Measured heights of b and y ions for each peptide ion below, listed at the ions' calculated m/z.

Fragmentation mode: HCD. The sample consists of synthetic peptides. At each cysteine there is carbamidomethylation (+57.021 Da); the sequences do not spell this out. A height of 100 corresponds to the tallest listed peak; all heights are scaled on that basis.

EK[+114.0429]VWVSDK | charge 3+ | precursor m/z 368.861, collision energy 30
#1 moz: 147.113, i: 38, annotation: y1
#2 moz: 175.090, i: 2, annotation: y3²⁺
#3 moz: 224.624, i: 3, annotation: y4²⁺
#4 moz: 262.140, i: 33, annotation: y2
#5 moz: 349.172, i: 100, annotation: y3
#6 moz: 372.188, i: 15, annotation: b2
#7 moz: 448.240, i: 57, annotation: y4
#8 moz: 471.256, i: 12, annotation: b3
#9 moz: 634.320, i: 19, annotation: y5
#10 moz: 657.336, i: 3, annotation: b4
#11 moz: 733.388, i: 5, annotation: y6

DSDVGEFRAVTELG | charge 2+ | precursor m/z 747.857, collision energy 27
#1 moz: 189.123, i: 53, annotation: y2
#2 moz: 203.066, i: 14, annotation: b2
#3 moz: 318.093, i: 93, annotation: b3
#4 moz: 318.166, i: 8, annotation: y3
#5 moz: 417.162, i: 24, annotation: b4
#6 moz: 419.214, i: 12, annotation: y4
#7 moz: 474.183, i: 9, annotation: b5
#8 moz: 489.220, i: 6, annotation: b9²⁺
#9 moz: 538.754, i: 8, annotation: b10²⁺
#10 moz: 589.278, i: 12, annotation: b11²⁺
#11 moz: 603.226, i: 7, annotation: b6
#12 moz: 653.799, i: 18, annotation: b12²⁺
#13 moz: 710.341, i: 2, annotation: b13²⁺
#14 moz: 745.420, i: 10, annotation: y7
#15 moz: 892.489, i: 25, annotation: y8
#16 moz: 906.395, i: 10, annotation: b8
#17 moz: 977.432, i: 15, annotation: b9
#18 moz: 1021.531, i: 11, annotation: y9
#19 moz: 1076.501, i: 62, annotation: b10
#20 moz: 1078.553, i: 93, annotation: y10
#21 moz: 1177.548, i: 27, annotation: b11
#22 moz: 1292.648, i: 3, annotation: y12
#23 moz: 1306.591, i: 100, annotation: b12

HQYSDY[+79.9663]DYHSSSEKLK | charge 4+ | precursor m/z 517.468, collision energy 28
#1 moz: 147.113, i: 28, annotation: y1
#2 moz: 258.614, i: 18, annotation: b4²⁺
#3 moz: 260.197, i: 23, annotation: y2
#4 moz: 266.125, i: 74, annotation: b2
#5 moz: 305.835, i: 4, annotation: y8³⁺
#6 moz: 360.189, i: 17, annotation: y9³⁺
#7 moz: 388.292, i: 6, annotation: y3
#8 moz: 389.719, i: 14, annotation: y7²⁺
#9 moz: 398.531, i: 4, annotation: y10³⁺
#10 moz: 429.188, i: 90, annotation: b3
#11 moz: 458.248, i: 49, annotation: y8²⁺
#12 moz: 479.541, i: 21, annotation: y11³⁺
#13 moz: 516.220, i: 33, annotation: b4
#14 moz: 517.884, i: 20, annotation: y12³⁺
#15 moz: 539.780, i: 57, annotation: y9²⁺
#16 moz: 546.894, i: 15, annotation: y13³⁺
#17 moz: 597.293, i: 78, annotation: y10²⁺
#18 moz: 601.249, i: 11, annotation: y14³⁺
#19 moz: 604.366, i: 14, annotation: y5
#20 moz: 631.247, i: 56, annotation: b5
#21 moz: 640.919, i: 5, annotation: b15³⁺
#22 moz: 718.808, i: 100, annotation: y11²⁺
#23 moz: 776.322, i: 90, annotation: y12²⁺
#24 moz: 778.430, i: 44, annotation: y7
#25 moz: 819.838, i: 23, annotation: y13²⁺
#26 moz: 915.489, i: 12, annotation: y8
#27 moz: 989.304, i: 7, annotation: b7

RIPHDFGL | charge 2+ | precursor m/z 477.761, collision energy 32
#1 moz: 132.102, i: 13, annotation: y1
#2 moz: 189.123, i: 6, annotation: y2
#3 moz: 252.656, i: 26, annotation: b4²⁺
#4 moz: 270.192, i: 12, annotation: b2
#5 moz: 310.169, i: 100, annotation: b5²⁺
#6 moz: 336.192, i: 3, annotation: y3
#7 moz: 367.245, i: 5, annotation: b3
#8 moz: 383.703, i: 10, annotation: b6²⁺
#9 moz: 412.214, i: 21, annotation: b7²⁺
#10 moz: 504.304, i: 14, annotation: b4
#11 moz: 588.278, i: 3, annotation: y5
#12 moz: 619.331, i: 24, annotation: b5
#13 moz: 685.330, i: 4, annotation: y6
#14 moz: 766.399, i: 2, annotation: b6

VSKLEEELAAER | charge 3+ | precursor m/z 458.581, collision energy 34
#1 moz: 175.119, i: 28, annotation: y1
#2 moz: 187.108, i: 3, annotation: b2
#3 moz: 223.622, i: 3, annotation: y4²⁺
#4 moz: 304.162, i: 12, annotation: y2
#5 moz: 375.199, i: 47, annotation: y3
#6 moz: 408.211, i: 4, annotation: b7²⁺
#7 moz: 428.287, i: 3, annotation: b4
#8 moz: 446.236, i: 100, annotation: y4
#9 moz: 500.271, i: 3, annotation: b9²⁺
#10 moz: 557.329, i: 5, annotation: b5
#11 moz: 559.320, i: 35, annotation: y5
#12 moz: 594.317, i: 5, annotation: y10²⁺
#13 moz: 637.833, i: 5, annotation: y11²⁺
#14 moz: 686.372, i: 6, annotation: b6
#15 moz: 688.362, i: 15, annotation: y6
#16 moz: 815.415, i: 13, annotation: b7
#17 moz: 817.405, i: 11, annotation: y7
#18 moz: 946.448, i: 17, annotation: y8
#19 moz: 1059.532, i: 18, annotation: y9

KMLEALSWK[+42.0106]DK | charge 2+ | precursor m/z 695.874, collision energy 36
#1 moz: 147.113, i: 24, annotation: y1
#2 moz: 260.143, i: 22, annotation: b2
#3 moz: 262.140, i: 36, annotation: y2
#4 moz: 373.227, i: 18, annotation: b3
#5 moz: 432.245, i: 100, annotation: y3
#6 moz: 502.269, i: 6, annotation: b4
#7 moz: 573.307, i: 12, annotation: b5
#8 moz: 618.325, i: 62, annotation: y4
#9 moz: 686.391, i: 10, annotation: b6
#10 moz: 705.357, i: 88, annotation: y5
#11 moz: 773.423, i: 4, annotation: b7
#12 moz: 818.441, i: 48, annotation: y6
#13 moz: 889.478, i: 64, annotation: y7
#14 moz: 959.502, i: 4, annotation: b8
#15 moz: 1018.520, i: 58, annotation: y8
#16 moz: 1131.604, i: 72, annotation: y9
#17 moz: 1244.634, i: 4, annotation: b10
#18 moz: 1262.645, i: 44, annotation: y10

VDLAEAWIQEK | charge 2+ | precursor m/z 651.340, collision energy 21
#1 moz: 147.113, i: 9, annotation: y1
#2 moz: 215.103, i: 38, annotation: b2
#3 moz: 276.155, i: 16, annotation: y2
#4 moz: 328.187, i: 60, annotation: b3
#5 moz: 399.224, i: 40, annotation: b4
#6 moz: 404.214, i: 34, annotation: y3
#7 moz: 452.232, i: 3, annotation: y7²⁺
#8 moz: 487.751, i: 2, annotation: y8²⁺
#9 moz: 517.298, i: 35, annotation: y4
#10 moz: 528.266, i: 29, annotation: b5
#11 moz: 544.293, i: 47, annotation: y9²⁺
#12 moz: 599.304, i: 28, annotation: b6
#13 moz: 601.806, i: 4, annotation: y10²⁺
#14 moz: 703.377, i: 68, annotation: y5
#15 moz: 774.414, i: 82, annotation: y6
#16 moz: 785.383, i: 18, annotation: b7
#17 moz: 898.467, i: 13, annotation: b8
#18 moz: 903.457, i: 100, annotation: y7
#19 moz: 974.494, i: 79, annotation: y8
#20 moz: 1026.526, i: 5, annotation: b9
#21 moz: 1087.578, i: 31, annotation: y9
#22 moz: 1155.568, i: 4, annotation: b10
#23 moz: 1202.605, i: 14, annotation: y10

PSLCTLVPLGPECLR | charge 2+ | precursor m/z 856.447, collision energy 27
#1 moz: 185.092, i: 2, annotation: b2
#2 moz: 298.176, i: 3, annotation: b3
#3 moz: 458.207, i: 6, annotation: b4
#4 moz: 559.254, i: 4, annotation: b5
#5 moz: 672.339, i: 14, annotation: b6
#6 moz: 674.329, i: 3, annotation: y5
#7 moz: 731.350, i: 5, annotation: y6
#8 moz: 771.407, i: 23, annotation: b7
#9 moz: 844.435, i: 2, annotation: y7
#10 moz: 941.487, i: 100, annotation: y8
#11 moz: 981.544, i: 1, annotation: b9
#12 moz: 1040.556, i: 19, annotation: y9
#13 moz: 1153.640, i: 7, annotation: y10
#14 moz: 1254.688, i: 7, annotation: y11
#15 moz: 1414.718, i: 5, annotation: y12

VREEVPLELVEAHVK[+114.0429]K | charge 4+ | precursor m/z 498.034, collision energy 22
#1 moz: 147.113, i: 1, annotation: y1
#2 moz: 257.635, i: 2, annotation: b4²⁺
#3 moz: 307.169, i: 3, annotation: b5²⁺
#4 moz: 348.711, i: 2, annotation: y5²⁺
#5 moz: 355.695, i: 24, annotation: b6²⁺
#6 moz: 389.251, i: 2, annotation: y2
#7 moz: 412.237, i: 3, annotation: b7²⁺
#8 moz: 413.233, i: 2, annotation: y6²⁺
#9 moz: 459.601, i: 100, annotation: y11³⁺
#10 moz: 462.767, i: 12, annotation: y7²⁺
#11 moz: 476.759, i: 5, annotation: b8²⁺
#12 moz: 514.262, i: 27, annotation: b4
#13 moz: 519.309, i: 23, annotation: y8²⁺
#14 moz: 583.830, i: 57, annotation: y9²⁺
#15 moz: 613.330, i: 73, annotation: b5
#16 moz: 625.378, i: 2, annotation: y4
#17 moz: 640.372, i: 22, annotation: y10²⁺
#18 moz: 647.356, i: 2, annotation: b11²⁺
#19 moz: 688.898, i: 44, annotation: y11²⁺
#20 moz: 696.415, i: 3, annotation: y5
#21 moz: 823.467, i: 5, annotation: b7
#22 moz: 825.458, i: 4, annotation: y6
#23 moz: 924.526, i: 2, annotation: y7
#24 moz: 952.510, i: 3, annotation: b8

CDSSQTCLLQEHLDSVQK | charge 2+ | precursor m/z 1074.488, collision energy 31
#1 moz: 147.113, i: 12, annotation: y1
#2 moz: 275.171, i: 43, annotation: y2
#3 moz: 276.065, i: 72, annotation: b2
#4 moz: 363.097, i: 71, annotation: b3
#5 moz: 374.240, i: 19, annotation: y3
#6 moz: 461.272, i: 81, annotation: y4
#7 moz: 576.299, i: 51, annotation: y5
#8 moz: 578.188, i: 25, annotation: b5
#9 moz: 689.383, i: 25, annotation: y6
#10 moz: 785.898, i: 20, annotation: y13²⁺
#11 moz: 826.442, i: 90, annotation: y7
#12 moz: 893.444, i: 37, annotation: y15²⁺
#13 moz: 936.960, i: 54, annotation: y16²⁺
#14 moz: 955.484, i: 71, annotation: y8
#15 moz: 1083.543, i: 100, annotation: y9
#16 moz: 1196.627, i: 59, annotation: y10
#17 moz: 1309.711, i: 22, annotation: y11
#18 moz: 1469.742, i: 50, annotation: y12
#19 moz: 1570.789, i: 19, annotation: y13

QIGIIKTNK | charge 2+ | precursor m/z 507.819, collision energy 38
#1 moz: 147.113, i: 42, annotation: y1
#2 moz: 242.150, i: 20, annotation: b2
#3 moz: 261.156, i: 46, annotation: y2
#4 moz: 299.171, i: 19, annotation: b3
#5 moz: 302.195, i: 7, annotation: y5²⁺
#6 moz: 358.737, i: 3, annotation: y6²⁺
#7 moz: 362.203, i: 100, annotation: y3
#8 moz: 387.248, i: 12, annotation: y7²⁺
#9 moz: 434.766, i: 7, annotation: b8²⁺
#10 moz: 443.790, i: 3, annotation: y8²⁺
#11 moz: 490.298, i: 77, annotation: y4
#12 moz: 603.382, i: 72, annotation: y5
#13 moz: 716.466, i: 8, annotation: y6
#14 moz: 773.488, i: 77, annotation: y7
#15 moz: 868.525, i: 5, annotation: b8
#16 moz: 886.572, i: 5, annotation: y8

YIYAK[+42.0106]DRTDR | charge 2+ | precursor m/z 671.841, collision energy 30
#1 moz: 175.119, i: 100, annotation: y1
#2 moz: 277.155, i: 45, annotation: b2
#3 moz: 290.146, i: 2, annotation: y2
#4 moz: 391.194, i: 11, annotation: y3
#5 moz: 416.717, i: 2, annotation: y6²⁺
#6 moz: 440.218, i: 14, annotation: b3
#7 moz: 452.236, i: 7, annotation: y7²⁺
#8 moz: 511.255, i: 7, annotation: b4
#9 moz: 533.767, i: 31, annotation: y8²⁺
#10 moz: 547.295, i: 42, annotation: y4
#11 moz: 590.309, i: 14, annotation: y9²⁺
#12 moz: 681.361, i: 3, annotation: b5
#13 moz: 796.388, i: 19, annotation: b6
#14 moz: 903.464, i: 3, annotation: y7
#15 moz: 952.489, i: 3, annotation: b7
#16 moz: 1066.528, i: 7, annotation: y8
#17 moz: 1168.563, i: 92, annotation: b9

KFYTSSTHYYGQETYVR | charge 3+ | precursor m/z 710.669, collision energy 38
#1 moz: 175.119, i: 43, annotation: y1
#2 moz: 274.187, i: 8, annotation: y2
#3 moz: 276.171, i: 8, annotation: b2
#4 moz: 437.251, i: 7, annotation: y3
#5 moz: 439.234, i: 5, annotation: b3
#6 moz: 476.730, i: 5, annotation: b8²⁺
#7 moz: 538.298, i: 30, annotation: y4
#8 moz: 558.261, i: 3, annotation: b9²⁺
#9 moz: 627.314, i: 3, annotation: b5
#10 moz: 658.307, i: 11, annotation: y10²⁺
#11 moz: 667.341, i: 14, annotation: y5
#12 moz: 708.831, i: 3, annotation: y11²⁺
#13 moz: 714.346, i: 4, annotation: b6
#14 moz: 752.347, i: 3, annotation: y12²⁺
#15 moz: 795.400, i: 12, annotation: y6
#16 moz: 815.393, i: 13, annotation: b7
#17 moz: 846.387, i: 3, annotation: y14²⁺
#18 moz: 852.421, i: 79, annotation: y7
#19 moz: 952.452, i: 5, annotation: b8
#20 moz: 1015.484, i: 100, annotation: y8
#21 moz: 1178.548, i: 72, annotation: y9
#22 moz: 1315.607, i: 22, annotation: y10
#23 moz: 1416.654, i: 8, annotation: y11
#24 moz: 1503.686, i: 5, annotation: y12
#25 moz: 1590.718, i: 5, annotation: y13

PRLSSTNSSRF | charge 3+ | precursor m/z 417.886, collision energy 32
#1 moz: 166.086, i: 38, annotation: y1
#2 moz: 227.642, i: 10, annotation: b4²⁺
#3 moz: 254.161, i: 34, annotation: b2
#4 moz: 271.158, i: 10, annotation: b5²⁺
#5 moz: 322.187, i: 12, annotation: y2
#6 moz: 367.245, i: 9, annotation: b3
#7 moz: 409.219, i: 48, annotation: y3
#8 moz: 454.277, i: 40, annotation: b4
#9 moz: 496.251, i: 100, annotation: y4
#10 moz: 541.309, i: 51, annotation: b5
#11 moz: 610.294, i: 71, annotation: y5
#12 moz: 642.357, i: 16, annotation: b6
#13 moz: 711.342, i: 9, annotation: y6
#14 moz: 756.400, i: 11, annotation: b7